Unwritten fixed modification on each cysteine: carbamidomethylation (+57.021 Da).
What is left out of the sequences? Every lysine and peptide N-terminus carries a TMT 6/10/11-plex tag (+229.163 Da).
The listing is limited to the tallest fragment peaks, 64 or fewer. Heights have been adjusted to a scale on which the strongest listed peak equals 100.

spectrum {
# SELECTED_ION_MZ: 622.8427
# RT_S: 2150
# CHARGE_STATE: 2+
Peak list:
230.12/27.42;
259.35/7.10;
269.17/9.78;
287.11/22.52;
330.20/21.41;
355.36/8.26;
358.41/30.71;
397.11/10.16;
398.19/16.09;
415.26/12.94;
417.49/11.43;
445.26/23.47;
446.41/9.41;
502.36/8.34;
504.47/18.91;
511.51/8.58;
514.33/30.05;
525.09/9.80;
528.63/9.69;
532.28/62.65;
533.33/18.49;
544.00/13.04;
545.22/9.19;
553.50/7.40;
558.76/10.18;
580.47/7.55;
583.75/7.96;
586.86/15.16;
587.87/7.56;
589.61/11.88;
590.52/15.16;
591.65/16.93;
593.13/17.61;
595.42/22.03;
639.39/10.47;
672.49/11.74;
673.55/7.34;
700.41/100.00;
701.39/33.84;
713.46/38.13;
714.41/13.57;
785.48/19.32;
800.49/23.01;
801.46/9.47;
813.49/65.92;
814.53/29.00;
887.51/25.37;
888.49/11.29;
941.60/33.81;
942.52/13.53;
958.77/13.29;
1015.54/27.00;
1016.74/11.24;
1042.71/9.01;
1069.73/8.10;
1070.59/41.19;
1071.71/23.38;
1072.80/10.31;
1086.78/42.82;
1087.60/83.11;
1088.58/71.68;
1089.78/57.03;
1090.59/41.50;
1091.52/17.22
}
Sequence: GASSPALQER (0.99)
PTMs: only the fixed ones
Intensity explained: 50%
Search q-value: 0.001
Source protein: Uncharacterized protein (PECAL_4P16220, A0A8J2SL03)
Residues: 1326-1335
Taxon: Pelagomonas calceolata
Measured neutral mass: 1243.671 Da
Residues the ladder does not order: G1-A2, P5-A6
Fragment ions: 713.46 -> y6, 800.49 -> y7, 887.51 -> y8, 358.41 -> b2, 445.26 -> b3, 532.28 -> b4, 700.41 -> b6, 813.49 -> b7, 941.60 -> b8, 1070.59 -> b9, 415.26 -> y3-NH3, 514.33 -> b4-H2O, 259.35 -> a1, 330.20 -> a2, 785.48 -> a7, 287.11 -> y2-NH3 or b1, 446.41 -> b3 isotope, 533.33 -> b4 isotope, 701.39 -> b6 isotope, 714.41 -> y6 isotope, 801.46 -> y7 isotope, 814.53 -> b7 isotope, 888.49 -> y8 isotope, 942.52 -> b8 isotope, 1071.71 -> b9 isotope

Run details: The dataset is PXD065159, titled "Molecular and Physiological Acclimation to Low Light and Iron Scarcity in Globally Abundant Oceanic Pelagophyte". Species sampled: Pelagomonas calceolata. Experimental condition: strain: CCMP1756; material: cells; medium: Aquil synthetic seawater; mixed conditions: iron replete, deplete and resupply at high and low light, day and night, plus pooled reference; fraction: 10. The protein sample was treated with trypsin for digestion. Fragmentation by CID; spectra measured on LTQ Orbitrap Velos. MS2 resolution: low (0.5 m/z tolerance).